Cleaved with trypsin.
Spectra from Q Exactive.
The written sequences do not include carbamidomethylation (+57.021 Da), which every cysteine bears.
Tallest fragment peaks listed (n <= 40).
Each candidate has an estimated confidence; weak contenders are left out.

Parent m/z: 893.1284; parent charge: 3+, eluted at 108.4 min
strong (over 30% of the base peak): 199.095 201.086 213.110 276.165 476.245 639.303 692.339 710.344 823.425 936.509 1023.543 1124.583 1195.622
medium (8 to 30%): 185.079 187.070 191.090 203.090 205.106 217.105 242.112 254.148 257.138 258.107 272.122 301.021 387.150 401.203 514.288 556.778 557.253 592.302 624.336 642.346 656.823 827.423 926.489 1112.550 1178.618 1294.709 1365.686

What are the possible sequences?
1. LSAELQNAVGEAEAVATSLLAYAETR, probability 99%

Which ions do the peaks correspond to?
710.344 is y6, 823.425 is y7, 1195.622 is y11, 276.165 is y2, 639.303 is y5, 1124.583 is y10, 201.086 is internal AE, 936.509 is y8, 1023.543 is y9, 692.339 is y6-H2O, 476.245 is y4, 926.489 is b9, 827.423 is b8, 401.203 is b4, 272.122 is internal AEA, 642.346 is b6, 258.107 is internal GEA, 1294.709 is y12, 1112.550 is b11, 187.070 is internal GE, 1178.618 is y11-NH3, 387.150 is internal GEAE, 254.148 is b3-H2O, 514.288 is b5, 624.336 is b6-H2O

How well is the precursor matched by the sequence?
Referenced to the computed m/z of 893.1275, the error is +1.0 ppm.

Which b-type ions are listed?
b4, b5, b6, b8, b9 and b11.

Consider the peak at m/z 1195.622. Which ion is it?
The ion at m/z 1195.622 is y11, corresponding to the last 11 residues (ATSLLAYAETR), charge 1+.

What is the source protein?
Toxin-antitoxin system, toxin component, PIN family (NITMOv2_1542, A0A0K2GBK9), residues 19 to 44.